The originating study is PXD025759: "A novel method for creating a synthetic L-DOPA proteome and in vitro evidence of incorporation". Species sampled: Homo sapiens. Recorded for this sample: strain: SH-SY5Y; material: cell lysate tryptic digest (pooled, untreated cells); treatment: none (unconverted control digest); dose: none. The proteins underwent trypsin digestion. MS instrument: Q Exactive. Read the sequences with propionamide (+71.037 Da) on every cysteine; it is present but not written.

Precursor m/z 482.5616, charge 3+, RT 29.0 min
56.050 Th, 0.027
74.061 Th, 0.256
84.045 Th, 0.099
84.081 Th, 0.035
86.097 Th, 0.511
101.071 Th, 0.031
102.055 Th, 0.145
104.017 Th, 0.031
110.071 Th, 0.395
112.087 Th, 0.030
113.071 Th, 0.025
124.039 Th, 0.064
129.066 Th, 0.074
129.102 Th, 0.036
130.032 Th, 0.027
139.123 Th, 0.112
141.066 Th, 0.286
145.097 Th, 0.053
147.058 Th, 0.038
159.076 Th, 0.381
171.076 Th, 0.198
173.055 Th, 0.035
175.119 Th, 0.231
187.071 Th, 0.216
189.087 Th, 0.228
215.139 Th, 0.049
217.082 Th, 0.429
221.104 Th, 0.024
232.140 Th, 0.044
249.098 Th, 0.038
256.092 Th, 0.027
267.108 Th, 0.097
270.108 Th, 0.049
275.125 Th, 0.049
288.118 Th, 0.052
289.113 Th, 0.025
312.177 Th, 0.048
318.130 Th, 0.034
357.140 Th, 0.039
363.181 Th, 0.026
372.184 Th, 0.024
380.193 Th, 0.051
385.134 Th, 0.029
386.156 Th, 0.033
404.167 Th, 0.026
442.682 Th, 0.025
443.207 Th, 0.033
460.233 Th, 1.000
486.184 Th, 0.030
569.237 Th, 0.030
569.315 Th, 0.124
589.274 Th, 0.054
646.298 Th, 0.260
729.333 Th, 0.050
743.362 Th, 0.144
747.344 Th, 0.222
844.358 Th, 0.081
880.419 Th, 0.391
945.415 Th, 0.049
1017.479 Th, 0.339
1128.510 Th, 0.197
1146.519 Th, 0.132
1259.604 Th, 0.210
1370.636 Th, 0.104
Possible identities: {"GEIEHHCSGLHR": "99%"}
Modified residues: only the fixed ones | Chemical formula: C59H92N22O19S | Calculated mass: 1444.6630 Da | Backbone bonds with an ion: 8 of 11 | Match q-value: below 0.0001 | Source protein: Golgi apparatus protein 1 (GLG1, Q92896) | Observed mass: 1444.663 Da | Stretches of unproven order: G1-E2, S8-L10
Peaks accounted for:
84.045	imm. E-H2O
86.097	imm. L/I
102.055	imm. E
110.071	imm. H
112.087	imm. R-NH3
159.076	a2
175.119	y1
187.071	b2
249.098	internal EH-H2O
267.108	internal EH
275.125	internal HH
312.177	y2
363.181	y6-H2O(2+)
372.184	y6(2+)
380.193	internal IEH
386.156	internal EHH-H2O
404.167	internal EHH
569.315	y5
743.362	y6
880.419	y7
1017.479	y8
1128.510	y9-H2O
1146.519	y9
1259.604	y10
1370.636	y11-H2O
Another precursor seems to contribute: TDTGEPMGR [z=2] - b2 217.082, y2 232.140, b3 318.130, y4 460.233, y5 589.274, y6 646.298, y7 747.344